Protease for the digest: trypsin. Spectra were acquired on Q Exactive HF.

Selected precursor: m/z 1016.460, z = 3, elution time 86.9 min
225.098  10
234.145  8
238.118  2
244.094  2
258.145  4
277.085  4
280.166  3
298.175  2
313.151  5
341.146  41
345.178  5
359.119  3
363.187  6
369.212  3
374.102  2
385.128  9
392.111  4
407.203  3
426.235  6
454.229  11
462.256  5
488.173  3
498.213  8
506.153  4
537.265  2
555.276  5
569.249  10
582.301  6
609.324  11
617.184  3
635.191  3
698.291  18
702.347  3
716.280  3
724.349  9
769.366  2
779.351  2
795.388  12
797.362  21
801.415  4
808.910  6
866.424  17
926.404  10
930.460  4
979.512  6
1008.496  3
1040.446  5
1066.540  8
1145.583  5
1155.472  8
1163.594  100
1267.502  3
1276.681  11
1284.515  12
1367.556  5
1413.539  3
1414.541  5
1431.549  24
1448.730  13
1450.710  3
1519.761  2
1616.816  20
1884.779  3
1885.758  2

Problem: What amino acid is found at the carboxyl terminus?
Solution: Residue: lysine (K).

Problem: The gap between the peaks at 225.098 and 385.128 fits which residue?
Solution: The peaks are 160.030 apart, matching cysteine (C) with carbamidomethylation with residue mass 160.031.

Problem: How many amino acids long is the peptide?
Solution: 27 residues long.

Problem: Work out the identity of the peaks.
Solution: {"234.145": "y2 +SK", "363.187": "y3 +E", "462.256": "y4 +V", "609.324": "y5 +F", "724.349": "y6 +D", "795.388": "y7 +A", "866.424": "y8 +A", "979.512": "y9 +L", "1066.540": "y10 +S", "1163.594": "y11 +P", "582.301": "y11^2", "1276.681": "y12 +L", "1448.730": "y13 +D(+57.02)", "1519.761": "y14 +A", "1616.816": "y15 +P", "808.910": "y15^2", "225.098": "b2 +SH", "385.128": "b3 +C(+57.02)", "498.213": "b4 +I", "569.249": "b5 +A", "698.291": "b6 +E", "797.362": "b7 +V", "926.404": "b8 +E", "1040.446": "b9 +N", "1155.472": "b10 +D", "1284.515": "b11 +E", "1431.549": "b12 +M(+15.99)", "716.280": "b12^2", "1884.779": "b16", "345.178": "y3-H2O", "1145.583": "y11-H2O", "779.351": "b7-H2O", "1367.556": "b12-CH4SO", "1413.539": "b12-H2O", "769.366": "a7", "244.094": "internal EN", "277.085": "internal EM(+15.99)", "280.166": "internal LPS-H2O", "298.175": "internal LPS", "341.146": "internal PAD(+57.02)", "359.119": "internal END", "369.212": "internal PSLA", "374.102": "internal DEM(+15.99)-H2O", "392.111": "internal DEM(+15.99)", "454.229": "internal PAD(+57.02)L", "506.153": "internal NDEM(+15.99)", "555.276": "internal PSLAAD", "1414.541": "b12-H2O isotope"}

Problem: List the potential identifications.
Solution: SHC(+57.02)IAEVENDEM(+15.99)PAD(+57.02)LPSLAADFVESK
Estimated probability: 0.90